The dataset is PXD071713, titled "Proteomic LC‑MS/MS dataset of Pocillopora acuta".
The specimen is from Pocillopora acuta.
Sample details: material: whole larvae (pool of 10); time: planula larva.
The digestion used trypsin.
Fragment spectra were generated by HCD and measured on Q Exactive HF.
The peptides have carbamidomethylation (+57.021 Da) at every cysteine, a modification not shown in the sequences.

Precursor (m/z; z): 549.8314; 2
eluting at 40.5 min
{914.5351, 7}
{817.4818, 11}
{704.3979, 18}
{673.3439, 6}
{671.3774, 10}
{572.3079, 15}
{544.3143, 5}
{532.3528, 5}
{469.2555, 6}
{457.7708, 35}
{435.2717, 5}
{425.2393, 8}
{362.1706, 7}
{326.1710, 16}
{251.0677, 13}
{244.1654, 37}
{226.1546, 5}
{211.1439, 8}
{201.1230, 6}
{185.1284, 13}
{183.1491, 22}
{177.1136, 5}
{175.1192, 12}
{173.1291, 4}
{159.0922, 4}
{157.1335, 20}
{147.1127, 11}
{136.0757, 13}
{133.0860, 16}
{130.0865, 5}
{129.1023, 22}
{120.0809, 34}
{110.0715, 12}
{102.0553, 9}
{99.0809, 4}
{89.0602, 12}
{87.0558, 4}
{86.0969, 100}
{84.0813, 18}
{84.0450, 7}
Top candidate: IAPLDVFVPK
Confidence: 99%
Monoisotopic mass: 1097.6485 Da
Matched intensity: 74%
Cleavages seen: 5 of 9
Precursor neutral mass: 1097.648 Da
Order not shown by the fragments: I1-A2, D5-V8
Peak assignments:
84.0813	immonium K-17
86.0969	immonium L/I
120.0809	immonium F
129.1023	y1-18
130.0865	y1-17
147.1127	y1
157.1335	a2
183.1491	int. PL-28
185.1284	b2
211.1439	int. PL
226.1546	y2-18
244.1654	y2
326.1710	int. PLD
362.1706	int. DVF
425.2393	int. PLDV
457.7708	y8^2
572.3079	int. PLDVF
671.3774	int. PLDVFV
704.3979	y6
817.4818	y7
914.5351	y8